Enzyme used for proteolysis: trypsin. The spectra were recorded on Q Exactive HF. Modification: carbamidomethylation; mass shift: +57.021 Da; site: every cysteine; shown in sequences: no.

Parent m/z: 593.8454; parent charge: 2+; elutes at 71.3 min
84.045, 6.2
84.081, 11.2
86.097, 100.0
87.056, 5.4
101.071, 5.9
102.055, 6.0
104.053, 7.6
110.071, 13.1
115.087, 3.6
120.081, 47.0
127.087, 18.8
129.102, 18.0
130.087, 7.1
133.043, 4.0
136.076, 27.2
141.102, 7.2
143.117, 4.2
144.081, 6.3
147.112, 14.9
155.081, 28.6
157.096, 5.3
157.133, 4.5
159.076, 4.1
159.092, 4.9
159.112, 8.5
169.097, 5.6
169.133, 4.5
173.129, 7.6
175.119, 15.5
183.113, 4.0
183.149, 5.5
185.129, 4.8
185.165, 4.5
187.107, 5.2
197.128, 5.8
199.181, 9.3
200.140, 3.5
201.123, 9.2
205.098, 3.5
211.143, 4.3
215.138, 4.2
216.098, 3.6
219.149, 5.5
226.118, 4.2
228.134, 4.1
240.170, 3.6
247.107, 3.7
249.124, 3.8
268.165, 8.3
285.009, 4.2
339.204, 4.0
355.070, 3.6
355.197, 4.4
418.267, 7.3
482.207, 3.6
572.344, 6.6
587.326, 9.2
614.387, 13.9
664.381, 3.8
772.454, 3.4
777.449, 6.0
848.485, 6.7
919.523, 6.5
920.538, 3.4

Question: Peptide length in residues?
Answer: The peptide is 12 residues long.

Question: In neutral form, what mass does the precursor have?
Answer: 1185.676 Da, where the mass equals 2 times (m/z − 1.00728).

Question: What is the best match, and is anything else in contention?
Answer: GPLAAYPVTGIK
Confidence: 99%

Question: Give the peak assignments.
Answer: immonium K-NH3 = 84.081, immonium L/I = 86.097, a2 = 127.087, y1-H2O = 129.102, y1-NH3 = 130.087, immonium Y = 136.076, y1 = 147.112, b2 = 155.081, internal LA-CO = 157.133, internal TG = 159.076, internal PV-CO = 169.133, internal VT-CO = 173.129, internal VT-H2O = 183.113, internal PL-CO = 183.149, internal LA = 185.129, internal PV = 197.128, internal VT = 201.123, internal PL = 211.143, a3 = 240.170, b3 = 268.165, b4 = 339.204, internal PVTG = 355.197, y4 = 418.267, y6 = 614.387, y7 = 777.449, y8 = 848.485, y9 = 919.523